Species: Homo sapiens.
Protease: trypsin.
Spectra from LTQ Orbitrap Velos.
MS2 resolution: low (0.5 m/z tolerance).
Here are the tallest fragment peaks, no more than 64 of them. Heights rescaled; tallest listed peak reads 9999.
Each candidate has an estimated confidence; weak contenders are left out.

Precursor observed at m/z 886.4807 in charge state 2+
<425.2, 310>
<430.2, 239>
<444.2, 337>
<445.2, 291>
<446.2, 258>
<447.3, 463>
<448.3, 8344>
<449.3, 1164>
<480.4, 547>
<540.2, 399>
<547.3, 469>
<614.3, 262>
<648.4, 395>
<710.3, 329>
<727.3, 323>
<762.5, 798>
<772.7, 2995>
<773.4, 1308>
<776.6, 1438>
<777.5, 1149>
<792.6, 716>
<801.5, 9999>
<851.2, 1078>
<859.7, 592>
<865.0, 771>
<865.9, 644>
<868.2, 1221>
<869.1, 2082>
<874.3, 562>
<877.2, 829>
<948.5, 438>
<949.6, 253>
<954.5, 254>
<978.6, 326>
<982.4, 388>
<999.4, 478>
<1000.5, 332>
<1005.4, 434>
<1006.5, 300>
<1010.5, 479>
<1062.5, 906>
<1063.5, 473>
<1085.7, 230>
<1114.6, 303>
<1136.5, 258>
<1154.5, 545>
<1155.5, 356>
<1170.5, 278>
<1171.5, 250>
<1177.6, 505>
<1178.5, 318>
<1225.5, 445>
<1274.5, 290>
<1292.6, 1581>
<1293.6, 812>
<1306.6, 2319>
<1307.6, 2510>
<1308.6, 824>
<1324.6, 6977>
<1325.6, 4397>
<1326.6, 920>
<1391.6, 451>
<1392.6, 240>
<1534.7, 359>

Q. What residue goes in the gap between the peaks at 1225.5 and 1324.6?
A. Gap 99.1: valine (V), residue mass 99.1.

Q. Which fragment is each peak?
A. {"y4-H2O": 430.2, "y4": 448.3, "y4 iso1": 449.3, "b5": 480.4, "y5": 547.3, "y6": 648.4, "b7": 710.3, "y7": 762.5, "y15^2": 801.5, "p-H2O^2": 877.2, "y8": 948.5, "y8 iso1": 949.6, "a10": 982.4, "y9": 1005.4, "y9 iso1": 1006.5, "b10": 1010.5, "y10": 1062.5, "y10 iso1": 1063.5, "y11": 1177.6, "y11 iso1": 1178.5, "b12": 1225.5, "y12-H2O": 1274.5, "y12": 1292.6, "y12 iso1": 1293.6, "b13-H2O": 1306.6, "b13-NH3": 1307.6, "b13-NH3 iso1": 1308.6, "b13": 1324.6, "b13 iso1": 1325.6, "y13": 1391.6, "y13 iso1": 1392.6, "b15": 1534.7}

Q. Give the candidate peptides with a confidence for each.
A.
1) GLPLVDDGGWNTVPISK[+4.0251] (prob. 99%)

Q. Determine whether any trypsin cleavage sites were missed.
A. None were missed.

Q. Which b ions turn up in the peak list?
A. b5, b7, b10, b12, b13 and b15.